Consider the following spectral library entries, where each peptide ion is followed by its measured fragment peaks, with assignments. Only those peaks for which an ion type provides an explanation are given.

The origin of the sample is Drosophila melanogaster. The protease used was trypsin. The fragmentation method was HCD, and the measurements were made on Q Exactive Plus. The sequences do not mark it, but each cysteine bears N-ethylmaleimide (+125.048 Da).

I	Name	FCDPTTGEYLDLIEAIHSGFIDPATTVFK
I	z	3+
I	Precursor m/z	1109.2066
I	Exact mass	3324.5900
294.181, 215 y2; 314.135, 94 int(DPT); 344.091, 132 int(CD); 348.138, 510 a2; 376.133, 347 b2; 393.250, 92 y3; 486.220, 113 int(PTTGE); 491.160, 634 b3;
494.297, 79 y4; 710.369, 237 y13++; 763.435, 999 y7; 772.297, 155 b6-H2O; 790.309, 185 b6; 802.429, 83 y15++; 866.948, 107 y16++; 878.469, 173 y8;
923.495, 135 y17++; 945.821, 368 y26+++; 976.373, 161 b8; 980.034, 102 y18++; 1037.541, 244 y19++; 1094.092, 201 y20++; 1166.617, 109 y21-H2O++; 1175.620, 402 y21++;
1195.636, 279 y11; 1240.138, 91 y22++; 1240.647, 178 y22++ M+1; 1268.655, 611 y23++; 1282.673, 346 y12; 1319.178, 420 y24++; 1369.699, 173 y25++; 1409.214, 128 y26-H2O++;
1418.228, 605 y26++; 1475.741, 217 y27++; 1532.808, 100 y14; 1603.858, 100 y15; 1732.891, 132 y16
Estimated confidence: 0.99

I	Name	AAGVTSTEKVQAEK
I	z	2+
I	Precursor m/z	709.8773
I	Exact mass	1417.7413
129.103, 453 y1-H2O; 143.082, 181 b2; 147.113, 366 y1; 200.103, 760 b3; 258.144, 129 y2-H2O; 271.177, 886 a4; 299.171, 339 b4; 347.192, 226 y3;
400.219, 186 b5; 510.273, 162 y9++; 560.797, 277 y10++; 561.297, 367 y10++ M+1; 574.322, 183 y5; 638.840, 571 y12++; 674.362, 256 y13++; 1019.539, 399 y9;
1072.562, 181 b11; 1120.583, 999 y10
Estimated confidence: 0.99

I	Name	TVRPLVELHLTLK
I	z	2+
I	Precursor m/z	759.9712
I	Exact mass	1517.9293
110.072, 795 imm H; 129.102, 727 y1-H2O; 130.086, 245 y1-NH3; 147.113, 472 y1; 173.129, 245 a2; 201.123, 260 b2; 357.225, 266 b3; 361.245, 375 y3;
474.329, 315 y4; 523.312, 978 b9++; 579.854, 880 b10++; 621.372, 999 b11-H2O++; 630.378, 831 b11++; 677.913, 801 b12-H2O++; 686.921, 470 b12++; 750.968, 733 precursor-H2O++;
795.474, 257 b7; 908.558, 318 b8; 1045.614, 268 b9; 1158.699, 306 b10
Estimated confidence: 0.99

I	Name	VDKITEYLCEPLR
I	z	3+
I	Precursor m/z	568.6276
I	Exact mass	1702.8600
136.076, 512 imm Y; 175.119, 261 y1; 244.129, 44 int(DK); 330.112, 76 int(CE-CO); 358.107, 97 int(CE); 368.229, 62 y3-NH3; 371.682, 51 y5++; 385.256, 509 y3;
456.282, 60 b4; 496.287, 68 y4-H2O; 514.299, 280 y4; 668.360, 43 b6-H2O; 686.375, 134 b6; 742.355, 999 y5; 821.446, 33 a7; 831.423, 60 b7-H2O;
849.435, 264 b7; 855.438, 221 y6; 962.519, 55 b8; 1018.504, 55 y7
Estimated confidence: 0.99